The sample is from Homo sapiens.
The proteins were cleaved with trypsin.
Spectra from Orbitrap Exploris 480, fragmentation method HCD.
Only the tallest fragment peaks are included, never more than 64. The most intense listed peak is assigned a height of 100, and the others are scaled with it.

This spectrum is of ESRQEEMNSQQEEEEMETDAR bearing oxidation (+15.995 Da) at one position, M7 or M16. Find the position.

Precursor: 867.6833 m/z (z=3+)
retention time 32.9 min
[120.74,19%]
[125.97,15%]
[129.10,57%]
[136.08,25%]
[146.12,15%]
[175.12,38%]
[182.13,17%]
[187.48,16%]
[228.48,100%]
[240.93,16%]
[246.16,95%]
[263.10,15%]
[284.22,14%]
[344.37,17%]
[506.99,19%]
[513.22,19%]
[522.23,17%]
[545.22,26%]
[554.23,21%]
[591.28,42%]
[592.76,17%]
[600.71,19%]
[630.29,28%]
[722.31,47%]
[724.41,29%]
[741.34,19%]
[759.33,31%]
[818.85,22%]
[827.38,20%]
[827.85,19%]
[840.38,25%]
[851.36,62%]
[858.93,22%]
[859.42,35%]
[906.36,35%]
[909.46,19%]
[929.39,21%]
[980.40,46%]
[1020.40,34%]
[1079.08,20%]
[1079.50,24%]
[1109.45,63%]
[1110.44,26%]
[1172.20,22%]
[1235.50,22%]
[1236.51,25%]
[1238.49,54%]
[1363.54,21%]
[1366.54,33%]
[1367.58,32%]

What is seen for y7 at 851.36, y9 at 1109.45 and y10 at 1238.49 fits M7 and does not fit M16. It is on M7, making the peptide ESRQEEM(+15.99)NSQQEEEEMETDAR.

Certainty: 0.99
Assigned peaks: y1 = 175.12, y2 = 246.16, b9-H2O 2+ = 545.22, b9 2+ = 554.23, y5 = 591.28, b5 = 630.29, y6 = 722.31, b6 = 759.33, y7 = 851.36, b7 = 906.36, y8 = 980.40, b8 = 1020.40, y9 = 1109.45, b10 = 1235.50, y20 2+ = 1236.51, y10 = 1238.49, b11 = 1363.54, y11 = 1366.54